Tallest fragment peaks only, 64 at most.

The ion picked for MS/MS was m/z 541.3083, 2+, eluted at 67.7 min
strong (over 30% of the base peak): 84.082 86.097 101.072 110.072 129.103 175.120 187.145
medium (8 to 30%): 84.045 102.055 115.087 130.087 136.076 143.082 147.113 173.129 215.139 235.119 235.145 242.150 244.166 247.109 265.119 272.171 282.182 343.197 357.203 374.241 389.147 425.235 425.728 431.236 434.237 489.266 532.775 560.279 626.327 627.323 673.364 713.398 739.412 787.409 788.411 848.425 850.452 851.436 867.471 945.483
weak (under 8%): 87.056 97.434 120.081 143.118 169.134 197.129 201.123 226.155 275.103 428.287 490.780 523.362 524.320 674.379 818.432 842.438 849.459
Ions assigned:
- 84.045: Q-NH3 immonium
- 84.082: K-NH3 immonium
- 86.097: L/I immonium
- 87.056: N immonium
- 101.072: Q immonium
- 110.072: H immonium
- 129.103: y1-H2O+
- 130.087: y1-NH3+
- 147.113: y1+
- 187.145: a2+
- 197.129: b2-H2O+
- 215.139: b2+
- 242.150: LQ internal
- 343.197: b3+
- 374.241: y3+
- 425.235: y7-H2O++
- 425.728: y7-NH3++
- 434.237: y7++
- 489.266: y4+
- 490.780: y8++
- 626.327: y5+
- 739.412: y6+
- 849.459: y7-H2O+
- 850.452: y7-NH3+
- 867.471: y7+
Best candidate: TLQLHDNIK [0.99]
Modifications: none | Calculated monoisotopic mass: 1080.5928 Da | Mass error: +8.6 ppm | Bond coverage: 7 of 8 | Organism: Mus musculus | Precursor neutral mass: 1080.602 Da

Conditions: Derived from Mus musculus. Enzyme used for proteolysis: trypsin. Recorded with HCD fragmentation (instrument: Q Exactive Plus).